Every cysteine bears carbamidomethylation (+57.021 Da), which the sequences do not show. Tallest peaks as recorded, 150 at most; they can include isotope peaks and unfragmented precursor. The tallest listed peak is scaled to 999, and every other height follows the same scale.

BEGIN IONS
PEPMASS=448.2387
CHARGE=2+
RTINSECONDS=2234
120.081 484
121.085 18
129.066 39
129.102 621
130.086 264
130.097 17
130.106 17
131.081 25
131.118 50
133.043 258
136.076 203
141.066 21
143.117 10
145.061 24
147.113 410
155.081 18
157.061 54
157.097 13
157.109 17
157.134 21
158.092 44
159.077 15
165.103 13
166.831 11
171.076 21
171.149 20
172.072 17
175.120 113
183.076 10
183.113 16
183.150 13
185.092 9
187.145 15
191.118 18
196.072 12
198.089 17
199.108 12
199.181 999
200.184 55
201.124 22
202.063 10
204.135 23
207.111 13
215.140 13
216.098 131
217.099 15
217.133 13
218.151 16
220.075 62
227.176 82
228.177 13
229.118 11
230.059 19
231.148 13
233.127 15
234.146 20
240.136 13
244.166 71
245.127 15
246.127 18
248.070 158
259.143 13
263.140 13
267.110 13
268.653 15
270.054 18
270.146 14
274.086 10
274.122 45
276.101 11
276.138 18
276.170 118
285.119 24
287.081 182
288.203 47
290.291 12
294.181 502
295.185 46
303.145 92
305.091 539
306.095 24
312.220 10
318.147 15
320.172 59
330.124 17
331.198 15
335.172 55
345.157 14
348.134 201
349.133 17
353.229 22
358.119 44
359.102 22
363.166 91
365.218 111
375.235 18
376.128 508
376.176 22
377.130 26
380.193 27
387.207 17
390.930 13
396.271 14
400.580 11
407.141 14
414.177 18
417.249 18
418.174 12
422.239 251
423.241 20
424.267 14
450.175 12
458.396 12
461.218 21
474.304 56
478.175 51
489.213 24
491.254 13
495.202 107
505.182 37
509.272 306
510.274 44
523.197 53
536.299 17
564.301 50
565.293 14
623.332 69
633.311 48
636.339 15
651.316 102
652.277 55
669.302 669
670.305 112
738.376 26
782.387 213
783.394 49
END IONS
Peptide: IICSGAFK
Confidence in the match: 0.99
PTMs: only the fixed ones; Intensity explained: 73%; Backbone bonds with an ion: 7 of 7; Source protein: Bacterial extracellular solute-binding protein, family 5 (TDE_2756, Q73J20); Organism: Treponema denticola; Precursor neutral mass: 894.463 Da
Peak assignments: 147.113 (y1), 294.181 (y2), 365.218 (y3), 422.239 (y4), 509.272 (y5), 669.302 (y6), 782.387 (y7), 227.176 (b2), 387.207 (b3), 129.102 (y1-18), 130.086 (y1-17), 276.170 (y2-18), 652.277 (y6-17), 199.181 (a2), 129.066 (internal-GA), 145.061 (internal-SG), 198.089 (internal-SGA-18), 216.098 (internal-SGA), 220.075 (internal-CS-28), 230.059 (internal-CS-18), 246.127 (internal-IC-28), 248.070 (internal-CS), 274.122 (internal-IC), 287.081 (internal-CSG-18), 305.091 (internal-CSG), 363.166 (internal-SGAF), 376.128 (internal-CSGA), 418.174 (internal-ICSG), 120.081 (imm F), 133.043 (imm C(cam)), 121.085 (imm F M+1), 130.106 (y1-18 M+1), 200.184 (a2 M+1), 217.099 (internal-SGA M+1), 228.177 (b2 M+1), 295.185 (y2 M+1), 306.095 (internal-CSG M+1), 377.130 (internal-CSGA M+1), 423.241 (y4 M+1), 510.274 (y5 M+1), 670.305 (y6 M+1), 783.394 (y7 M+1)

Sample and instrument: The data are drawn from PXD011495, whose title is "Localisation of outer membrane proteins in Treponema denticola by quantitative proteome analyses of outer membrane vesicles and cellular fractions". The specimen is from Treponema denticola ATCC 35405. The sample: strain: ATCC 35405. The peptides result from digestion with trypsin. The experiment used Q Exactive as its mass spectrometer.